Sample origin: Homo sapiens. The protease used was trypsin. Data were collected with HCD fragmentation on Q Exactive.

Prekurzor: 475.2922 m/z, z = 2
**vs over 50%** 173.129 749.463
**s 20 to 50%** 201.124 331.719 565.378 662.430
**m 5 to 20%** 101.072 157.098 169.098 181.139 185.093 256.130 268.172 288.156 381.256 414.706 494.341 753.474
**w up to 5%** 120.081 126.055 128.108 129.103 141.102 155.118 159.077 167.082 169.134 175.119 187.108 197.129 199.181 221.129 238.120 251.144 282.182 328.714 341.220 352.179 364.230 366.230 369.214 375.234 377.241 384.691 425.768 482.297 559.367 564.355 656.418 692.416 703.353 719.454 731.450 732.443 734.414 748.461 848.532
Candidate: TVSPALISR[+6.0201], high, 99%
Molecular formula: C35[13C]6H74N12O13
Explained intensity: 84%
Protein match: Cullin-associated NEDD8-dissociated protein 1 (CAND1, Q86VP6)
Position in protein: 374-382
Peak labels: 181.139 = y1, 268.172 = y2, 381.256 = y3, 494.341 = y4, 565.378 = y5, 662.430 = y6, 331.719 = y6 2+, 749.463 = y7, 375.234 = y7 2+, 848.532 = y8, 201.124 = b2, 288.156 = b3, 251.144 = y2-NH3, 364.230 = y3-NH3, 731.450 = y7-H2O, 732.443 = y7-NH3, 366.230 = y7-H2O 2+, 173.129 = a2, 141.102 = int PA-CO, 157.098 = int SP-CO, 167.082 = int SP-H2O, 169.098 = int PA, 185.093 = int SP, 187.108 = int VS, 238.120 = int SPA-H2O, 256.130 = int SPA, 282.182 = int PAL, 369.214 = int SPAL, 482.297 = int PALIS